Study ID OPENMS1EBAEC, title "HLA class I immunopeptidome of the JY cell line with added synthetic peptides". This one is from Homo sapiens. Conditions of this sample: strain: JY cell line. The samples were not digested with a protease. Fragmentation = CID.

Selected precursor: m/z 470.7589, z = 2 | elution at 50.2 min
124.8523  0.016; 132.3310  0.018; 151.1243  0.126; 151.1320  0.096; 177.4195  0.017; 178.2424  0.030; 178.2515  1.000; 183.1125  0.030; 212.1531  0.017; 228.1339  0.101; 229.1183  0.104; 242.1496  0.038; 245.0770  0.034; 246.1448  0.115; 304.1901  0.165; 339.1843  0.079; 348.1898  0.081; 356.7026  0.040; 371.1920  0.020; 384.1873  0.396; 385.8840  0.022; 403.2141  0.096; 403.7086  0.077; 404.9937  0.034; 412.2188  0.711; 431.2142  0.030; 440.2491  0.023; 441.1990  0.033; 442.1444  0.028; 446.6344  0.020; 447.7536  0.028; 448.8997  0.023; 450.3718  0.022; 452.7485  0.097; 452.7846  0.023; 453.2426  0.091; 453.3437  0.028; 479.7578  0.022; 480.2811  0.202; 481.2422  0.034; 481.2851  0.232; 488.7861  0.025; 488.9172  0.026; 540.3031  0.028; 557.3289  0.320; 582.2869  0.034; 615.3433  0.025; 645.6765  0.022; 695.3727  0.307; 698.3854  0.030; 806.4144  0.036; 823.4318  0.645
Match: SPQAPTLQV (firm, 98%)
PTMs: none | Calculated mass: 939.5025 Da | Explained intensity: 37% | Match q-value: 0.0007 | From protein: Sterol regulatory element-binding protein 2 (SREBF2, Q12772) | Protein positions: 106-114 | Precursor neutral mass: 939.503 Da | Order taken from the database: S1-A4
Assignments: 823.43: b(8) | 384.19: b(4) | 557.33: y(5) | 695.37: b(7) | 246.14: y(2) | 229.12: y(2)-NH3 | 228.13: y(2)-H2O | 453.24: a(5) | 481.24: b(5) | 582.29: b(6) | 540.30: y(5)-NH3 | 440.25: int PTLQ